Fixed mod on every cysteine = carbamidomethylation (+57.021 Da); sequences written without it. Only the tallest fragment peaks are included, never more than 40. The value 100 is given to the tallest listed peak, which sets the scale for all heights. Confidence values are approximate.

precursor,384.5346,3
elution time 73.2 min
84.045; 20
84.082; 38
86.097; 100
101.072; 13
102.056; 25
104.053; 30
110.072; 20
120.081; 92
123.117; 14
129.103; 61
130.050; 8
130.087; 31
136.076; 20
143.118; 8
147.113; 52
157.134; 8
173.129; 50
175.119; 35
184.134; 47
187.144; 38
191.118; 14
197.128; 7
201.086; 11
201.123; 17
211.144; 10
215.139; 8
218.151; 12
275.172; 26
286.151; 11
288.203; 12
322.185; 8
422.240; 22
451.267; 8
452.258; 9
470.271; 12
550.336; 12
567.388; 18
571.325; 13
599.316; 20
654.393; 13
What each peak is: y1 = 147.113; y2 = 218.151; y3 = 275.172; y4 = 422.240; b2 = 286.151; b4 = 470.271; b5 = 599.316; y1-H2O = 129.103; y1-NH3 = 130.087; y2-NH3 = 201.123; b3-H2O(2+) = 191.118; b4-H2O = 452.258; a1 = 102.056; a5 = 571.325; internal AE = 201.086; Imm-E-H2O = 84.045; Imm-K-NH3 = 84.082; Imm-L/I = 86.097; Imm-M = 104.053; Imm-F = 120.081
Suggested sequence: ERLAEMFGAK (prob. 0.99)
Modifications: none
Formula: C50H82N14O15S
Calculated monoisotopic mass: 1150.5805 Da
Mass error: +1.3 ppm
Bond coverage: 7 of 9
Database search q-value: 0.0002
Protein: Mitochondrial import receptor subunit TOM20 homolog (tomm-20, Q19766)
Observed mass: 1150.582 Da
Residues the ladder does not order: E1-R2, L3-A4

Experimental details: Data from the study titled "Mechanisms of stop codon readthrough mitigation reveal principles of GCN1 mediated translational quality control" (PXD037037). Organisms in this study: Caenorhabditis elegans and Homo sapiens. The proteins had been digested by trypsin. Precursors were fragmented using HCD; instrument: Q Exactive HF.